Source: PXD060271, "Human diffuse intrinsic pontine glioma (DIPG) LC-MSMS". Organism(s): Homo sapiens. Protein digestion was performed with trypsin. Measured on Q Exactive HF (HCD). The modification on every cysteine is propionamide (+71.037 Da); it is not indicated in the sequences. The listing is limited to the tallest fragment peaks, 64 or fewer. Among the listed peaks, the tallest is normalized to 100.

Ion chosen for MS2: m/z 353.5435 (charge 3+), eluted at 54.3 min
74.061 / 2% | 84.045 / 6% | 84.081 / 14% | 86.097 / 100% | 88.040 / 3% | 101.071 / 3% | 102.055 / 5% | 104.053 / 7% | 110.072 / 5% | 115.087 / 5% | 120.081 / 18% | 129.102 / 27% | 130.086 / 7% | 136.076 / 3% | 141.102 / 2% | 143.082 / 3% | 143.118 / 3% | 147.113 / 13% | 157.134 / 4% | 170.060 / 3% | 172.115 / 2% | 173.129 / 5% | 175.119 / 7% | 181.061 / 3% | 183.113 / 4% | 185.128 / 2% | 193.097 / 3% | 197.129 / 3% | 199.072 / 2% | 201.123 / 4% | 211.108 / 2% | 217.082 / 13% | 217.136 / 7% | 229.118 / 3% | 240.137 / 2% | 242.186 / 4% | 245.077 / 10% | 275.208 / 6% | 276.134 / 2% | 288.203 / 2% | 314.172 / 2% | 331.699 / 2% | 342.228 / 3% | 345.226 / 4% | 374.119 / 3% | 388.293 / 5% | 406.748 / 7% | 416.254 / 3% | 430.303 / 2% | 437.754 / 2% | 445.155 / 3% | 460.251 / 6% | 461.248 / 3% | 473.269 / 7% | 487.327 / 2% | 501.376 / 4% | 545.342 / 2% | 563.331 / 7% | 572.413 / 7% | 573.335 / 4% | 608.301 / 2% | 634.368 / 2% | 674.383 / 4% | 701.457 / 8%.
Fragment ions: y1 2+ at 74.061, immonium E-H2O at 84.045, immonium K-NH3 at 84.081, immonium L/I at 86.097, immonium D at 88.040, immonium E at 102.055, y1-H2O at 129.102, y1-NH3 at 130.086, y1 at 147.113, internal AL-CO at 157.134, internal AL at 185.128, a2 at 201.123, b2-H2O at 211.108, internal DE-CO at 217.082, b2 at 229.118, internal LK at 242.186, internal DE at 245.077, y2 at 275.208, internal EAL at 314.172, y6-H2O 2+ at 342.228, internal DEE at 374.119, y3 at 388.293, y7-H2O 2+ at 406.748, internal DEEA at 445.155, y8 2+ at 473.269, y4 at 501.376, y5 at 572.413, y6 at 701.457
Best hit: LDEEALLKK
Probability correct: 0.99
Calculated monoisotopic mass: 1057.6019 Da
Intensity explained: 66%
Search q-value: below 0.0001
From protein: U4/U6.U5 tri-snRNP-associated protein 1 (SART1, O43290)
Residues: 750-758
Species: Homo sapiens
Order not fixed by the main ion series: none